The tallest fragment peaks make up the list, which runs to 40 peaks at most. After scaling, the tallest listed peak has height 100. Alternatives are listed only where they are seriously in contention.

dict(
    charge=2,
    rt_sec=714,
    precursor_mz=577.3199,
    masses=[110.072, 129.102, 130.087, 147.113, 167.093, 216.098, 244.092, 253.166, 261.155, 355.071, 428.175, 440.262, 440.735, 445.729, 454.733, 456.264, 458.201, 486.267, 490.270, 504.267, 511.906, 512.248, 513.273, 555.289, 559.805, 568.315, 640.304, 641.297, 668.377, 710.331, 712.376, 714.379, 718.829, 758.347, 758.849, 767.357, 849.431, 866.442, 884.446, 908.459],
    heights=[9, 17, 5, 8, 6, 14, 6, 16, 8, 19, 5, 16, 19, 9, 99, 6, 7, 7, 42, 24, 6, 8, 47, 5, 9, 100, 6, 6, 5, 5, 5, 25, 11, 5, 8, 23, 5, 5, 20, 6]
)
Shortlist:
* LRSEIDH[+57.0215]VK - 0.90
Bonds covered: 6 of 8 | Neutral mass: 1152.625 Da | Order taken from the database: L1-R2, S3-E4
Annotation:
y1: 147.113
y3: 440.262
y4: 555.289
y5: 668.377
y7: 884.446
b4: 486.267
b6: 714.379
b7: 908.459
b7++: 454.733
b8++: 504.267
y1-H2O: 129.102
y1-NH3: 130.087
y7-H2O: 866.442
b2-NH3: 253.166
b7-H2O++: 445.729
parent-H2O++: 568.315
imm(H): 110.072

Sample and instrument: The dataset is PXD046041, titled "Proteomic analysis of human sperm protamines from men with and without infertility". Organism of origin: Homo sapiens. The sample: material: sperm; extract: acid-extracted protamines, gel bands of protamine 1 and 2. Digest: trypsin. MS/MS acquired on Orbitrap Fusion Lumos.